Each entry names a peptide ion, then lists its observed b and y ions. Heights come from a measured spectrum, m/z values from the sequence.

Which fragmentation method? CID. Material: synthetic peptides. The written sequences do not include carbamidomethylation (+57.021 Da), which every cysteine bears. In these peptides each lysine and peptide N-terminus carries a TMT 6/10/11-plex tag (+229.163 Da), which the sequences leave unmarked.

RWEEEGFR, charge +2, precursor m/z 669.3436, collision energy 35
```text
379.209 92 "y3"
386.271 30 "b1"
415.722 8 "b4++"
480.243 18 "b5++"
508.251 100 "y4"
508.754 22 "b6++"
572.351 12 "b2"
582.288 43 "b7++"
637.294 92 "y5"
701.393 55 "b3"
766.337 10 "y6"
830.436 85 "b4"
952.416 65 "y7"
959.478 83 "b5"
1016.500 8 "b6"
1163.568 40 "b7"
```

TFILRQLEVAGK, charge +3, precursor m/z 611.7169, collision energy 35
```text
188.642 2 "y1++"
252.671 7 "y3++"
302.205 2 "y4++"
331.218 12 "b1"
376.276 11 "y1"
423.268 3 "y6++"
430.781 60 "b5++"
433.297 68 "y2"
478.286 19 "b2"
487.298 2 "y7++"
494.811 16 "b6++"
504.334 100 "y3"
551.353 29 "b7++"
565.348 11 "y8++"
591.370 45 "b3"
603.403 74 "y4"
615.874 37 "b8++"
621.890 11 "y9++"
665.408 43 "b9++"
678.432 22 "y10++"
700.927 33 "b10++"
704.454 36 "b4"
729.438 12 "b11++"
732.445 35 "y5"
751.966 68 "y11++"
845.529 17 "y6"
860.556 3 "b5"
973.588 20 "y7"
988.614 1 "b6"
1101.698 1 "b7"
1230.741 5 "b8"
1329.809 4 "b9"
1400.846 4 "b10"
```

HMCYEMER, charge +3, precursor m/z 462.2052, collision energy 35
```text
175.119 33 "y1"
184.118 3 "b1++"
218.105 3 "y3++"
249.638 10 "b2++"
282.626 2 "y4++"
304.162 16 "y2"
329.654 90 "b3++"
364.158 12 "y5++"
367.229 100 "b1"
411.185 22 "b4++"
435.202 96 "y3"
444.173 95 "y6++"
475.707 51 "b5++"
498.270 53 "b2"
509.693 36 "y7++"
541.227 18 "b6++"
564.245 97 "y4"
605.748 23 "b7++"
658.300 34 "b3"
727.308 95 "y5"
821.364 5 "b4"
887.339 19 "y6"
950.406 4 "b5"
1018.379 1 "y7"
```

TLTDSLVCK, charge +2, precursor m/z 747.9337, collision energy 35
```text
331.218 21 "b1"
374.733 5 "y4++"
376.276 98 "y1"
418.249 12 "y5++"
444.302 16 "b2"
475.763 7 "y6++"
536.306 49 "y2"
545.350 40 "b3"
635.375 30 "y3"
660.377 100 "b4"
835.491 100 "y5"
860.493 16 "b6"
950.518 26 "y6"
959.561 30 "b7"
1051.566 21 "y7"
1119.592 37 "b8"
1164.650 9 "y8"
```

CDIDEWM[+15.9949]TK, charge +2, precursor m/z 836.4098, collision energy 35
```text
505.228 57 "b2"
618.312 14 "b3"
733.339 100 "b4"
810.438 14 "y4"
862.381 29 "b5"
939.481 43 "y5"
1167.592 29 "y7"
```

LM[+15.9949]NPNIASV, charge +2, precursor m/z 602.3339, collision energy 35
```text
205.118 26 "y2"
276.155 26 "y3"
343.254 35 "b1"
389.239 4 "y4"
490.290 9 "b2"
503.282 17 "y5"
714.378 17 "y7"
815.428 17 "b5"
861.413 13 "y8"
928.512 100 "b6"
999.549 65 "b7"
```

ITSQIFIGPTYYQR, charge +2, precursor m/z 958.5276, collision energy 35
```text
303.178 1 "y2"
343.254 17 "b1"
442.717 1 "y7++"
444.302 8 "b2"
466.241 5 "y3"
499.259 4 "y8++"
531.334 10 "b3"
572.793 2 "y9++"
629.304 7 "y4"
659.393 45 "b4"
693.364 2 "y11++"
730.352 4 "y5"
736.880 3 "y12++"
772.477 47 "b5"
787.404 4 "y13++"
827.405 36 "y6"
884.426 100 "y7"
919.545 79 "b6"
997.510 37 "y8"
1032.629 70 "b7"
1089.651 31 "b8"
1144.579 68 "y9"
1186.703 1 "b9"
1257.663 34 "y10"
1287.751 3 "b10"
1385.721 11 "y11"
1450.814 3 "b11"
1472.753 19 "y12"
1573.801 50 "y13"
1613.878 5 "b12"
1741.936 7 "b13"
```

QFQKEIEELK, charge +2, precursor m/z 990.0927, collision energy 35
```text
358.229 31 "b1"
376.276 53 "y1"
430.768 10 "y5++"
489.360 14 "y2"
505.297 37 "b2"
560.332 4 "b5++"
618.402 25 "y3"
633.356 45 "b3"
673.918 8 "y7++"
681.395 2 "b7++"
737.948 17 "y8++"
745.916 14 "b8++"
747.445 4 "y4"
802.458 100 "b9++"
811.482 61 "y9++"
860.529 8 "y5"
1346.830 32 "y7"
1361.783 3 "b7"
1474.888 15 "y8"
1603.910 23 "b9"
1621.957 37 "y9"
```

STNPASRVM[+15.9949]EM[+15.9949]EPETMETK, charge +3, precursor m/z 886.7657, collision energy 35
```text
477.323 20 "y2"
532.293 20 "b3"
737.406 20 "y4"
787.415 20 "b6"
797.874 40 "b12++"
838.454 100 "y5"
846.400 40 "b13++"
858.391 20 "y12++"
1064.550 60 "y7"
```